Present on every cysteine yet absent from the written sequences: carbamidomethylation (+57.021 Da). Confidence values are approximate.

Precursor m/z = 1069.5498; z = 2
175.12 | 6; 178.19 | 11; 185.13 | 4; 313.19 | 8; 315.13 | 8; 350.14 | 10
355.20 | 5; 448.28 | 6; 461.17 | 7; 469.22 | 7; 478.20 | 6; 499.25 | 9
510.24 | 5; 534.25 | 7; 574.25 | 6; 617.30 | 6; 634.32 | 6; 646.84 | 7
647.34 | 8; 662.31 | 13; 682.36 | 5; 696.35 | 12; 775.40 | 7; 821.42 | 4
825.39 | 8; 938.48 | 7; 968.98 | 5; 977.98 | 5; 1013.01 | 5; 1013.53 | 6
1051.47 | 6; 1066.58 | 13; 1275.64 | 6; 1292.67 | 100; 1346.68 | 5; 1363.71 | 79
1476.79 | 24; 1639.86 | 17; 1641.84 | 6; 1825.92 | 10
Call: LAQGEYIAPEKIENIYMR (confidence 0.99)
Modifications: none; Chemical formula: C96H152N24O29S; Bond coverage: 13 of 17; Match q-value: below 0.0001; From protein: Long-chain-fatty-acid--CoA ligase 1 (ACSL1, P33121); Position in protein: 562-579; Organism: Homo sapiens; Residues whose order the peaks leave open: G4-E5, P9-E10, N14-I15, Y16-M17
Peaks accounted for: 175.12 is y1, 185.13 is b2, 313.19 is b3, 315.13 is int(QGE), 350.14 is int(GEY), 355.20 is int(PEK), 469.22 is y3, 499.25 is b5, 634.32 is a6, 646.84 is y10 2+, 647.34 is y10 2+ iso1, 662.31 is b6, 682.36 is y11 2+, 696.35 is y5, 775.40 is b7, 825.39 is y6, 938.48 is y7, 968.98 is y16-NH3 2+, 1013.01 is y17 2+, 1066.58 is y8, 1275.64 is y10-NH3, 1292.67 is y10, 1346.68 is y11-NH3, 1363.71 is y11, 1476.79 is y12, 1639.86 is y13, 1825.92 is y15

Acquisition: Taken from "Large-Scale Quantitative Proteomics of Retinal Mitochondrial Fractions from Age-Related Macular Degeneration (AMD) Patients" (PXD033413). Species of origin: Homo sapiens. The digesting enzyme was trypsin. The data come from Orbitrap Fusion Lumos.